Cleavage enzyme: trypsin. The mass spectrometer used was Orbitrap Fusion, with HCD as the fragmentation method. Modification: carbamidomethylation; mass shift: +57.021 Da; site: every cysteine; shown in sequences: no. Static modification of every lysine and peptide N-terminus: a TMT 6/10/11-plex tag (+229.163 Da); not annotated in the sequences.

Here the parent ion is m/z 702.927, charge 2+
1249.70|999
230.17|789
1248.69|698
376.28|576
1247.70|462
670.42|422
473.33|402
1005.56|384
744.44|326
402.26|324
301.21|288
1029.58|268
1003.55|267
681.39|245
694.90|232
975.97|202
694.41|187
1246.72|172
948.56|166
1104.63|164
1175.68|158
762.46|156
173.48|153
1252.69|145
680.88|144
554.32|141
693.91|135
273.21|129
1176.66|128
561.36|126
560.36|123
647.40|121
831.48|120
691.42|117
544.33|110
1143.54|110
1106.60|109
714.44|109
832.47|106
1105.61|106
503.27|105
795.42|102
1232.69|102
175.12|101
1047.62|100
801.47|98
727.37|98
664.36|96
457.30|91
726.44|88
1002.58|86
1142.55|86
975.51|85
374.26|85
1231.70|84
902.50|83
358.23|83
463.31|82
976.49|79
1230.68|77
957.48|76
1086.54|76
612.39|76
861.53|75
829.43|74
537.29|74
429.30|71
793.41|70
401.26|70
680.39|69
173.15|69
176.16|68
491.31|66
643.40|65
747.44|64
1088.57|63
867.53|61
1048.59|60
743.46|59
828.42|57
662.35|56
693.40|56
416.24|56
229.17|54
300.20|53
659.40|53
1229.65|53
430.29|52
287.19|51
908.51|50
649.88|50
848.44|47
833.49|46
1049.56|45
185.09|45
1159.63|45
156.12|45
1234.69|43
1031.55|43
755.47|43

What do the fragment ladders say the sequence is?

The precursor m/z of 702.927 at charge 2+ translates to a neutral mass of 1403.839 Da.

For the y series, read from the C-terminus and start from water plus a proton (19.018):
y1 376.28: +357.26 = K(+229.16)
y2 491.31: +115.03 = D
y4 691.42: +200.11 = a gap that may be L/I + S, or T + V (this step gives no order)
y5 762.46: +71.04 = A
y6 861.53: +99.07 = V
y7 948.56: +87.03 = S
y8 1047.62: +99.06 = V
Difference between MH+ and the last y ion: 357.23 = a gap that may be Q, or A + G, after taking off the terminal +229.16 (this step gives no order)

b series, reading in from the N-terminus, initial value a proton (1.007):
b1 301.21: +300.20 = A with the terminal +229.16
b2 358.23: +57.02 = G
b3 457.30: +99.07 = V
b4 544.33: +87.03 = S
b5 643.40: +99.07 = V
b6 714.44: +71.04 = A
b7 801.47: +87.03 = S
b9 1029.58: +228.11 = a gap that may be D + L/I, or E + V, or M + P (this step gives no order)
MH+ - H2O - last b ion: 357.26 = K(+229.16)

Across the two ladders, b 801.47 to the complement of y 491.31: 113.07 = L/I

So the match is AGVSVASLDK, and its mass works out to 1403.839 Da. The steps do not tell L from I, so the letters chosen there are not shown by the ladders.

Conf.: 0.99
Assignments: tag ion at 230.17; a1 at 273.21; b1 at 301.21; b2 at 358.23; y1 at 376.28; a3 at 429.30; b3 at 457.30; y2 at 491.31; b4 at 544.33; b5 at 643.40; y4 at 691.42; p-17^2 at 694.41; b6 at 714.44; y5-18 at 744.44; y5 at 762.46; b7 at 801.47; y6 at 861.53; y7 at 948.56; b9 at 1029.58; y8 at 1047.62